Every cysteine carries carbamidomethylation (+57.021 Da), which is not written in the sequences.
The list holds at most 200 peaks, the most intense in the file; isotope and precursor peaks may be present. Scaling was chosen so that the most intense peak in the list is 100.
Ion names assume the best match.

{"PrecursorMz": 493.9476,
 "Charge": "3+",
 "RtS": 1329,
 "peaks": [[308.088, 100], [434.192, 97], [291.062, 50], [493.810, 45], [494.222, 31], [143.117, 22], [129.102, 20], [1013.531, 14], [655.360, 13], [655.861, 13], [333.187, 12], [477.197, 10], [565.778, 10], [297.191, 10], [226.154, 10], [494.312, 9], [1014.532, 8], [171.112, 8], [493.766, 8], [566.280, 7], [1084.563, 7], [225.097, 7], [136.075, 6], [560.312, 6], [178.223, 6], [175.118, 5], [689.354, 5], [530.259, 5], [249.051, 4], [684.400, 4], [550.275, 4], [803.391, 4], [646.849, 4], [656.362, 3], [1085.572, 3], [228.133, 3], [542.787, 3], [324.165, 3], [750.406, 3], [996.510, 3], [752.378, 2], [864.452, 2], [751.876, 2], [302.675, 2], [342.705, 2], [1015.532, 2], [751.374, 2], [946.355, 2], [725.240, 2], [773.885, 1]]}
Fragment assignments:
m/z 143.12: a2
m/z 171.11: b2
m/z 175.12: y1
m/z 297.19: internal-PKA
m/z 333.19: y3
m/z 542.79: y10(2+)
m/z 560.31: y5
m/z 646.85: y12-NH3(2+)
m/z 655.36: y12(2+)
m/z 655.86: y12(2+) 13C
m/z 656.36: y12(2+) 13C2
m/z 689.35: y6
m/z 803.39: y7
m/z 996.51: y9-NH3
m/z 1013.53: y9
m/z 1014.53: y9 13C
m/z 1015.53: y9 13C2
m/z 1084.56: y10
m/z 1085.57: y10 13C
ID: AVPKAPINENISAR
Confidence: very strong
Other possibilities: nothing close
PTMs: none; Calculated monoisotopic mass: 1478.8205 Da; Error: +0.3 ppm; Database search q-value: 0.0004; Neutral mass: 1478.821 Da; Order taken from the database: A1-V2, P3-K4, P6-I7, N10-I11, S12-A13

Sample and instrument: For digestion, trypsin was used. The instrument was Orbitrap Fusion Lumos, and the fragmentation method was HCD.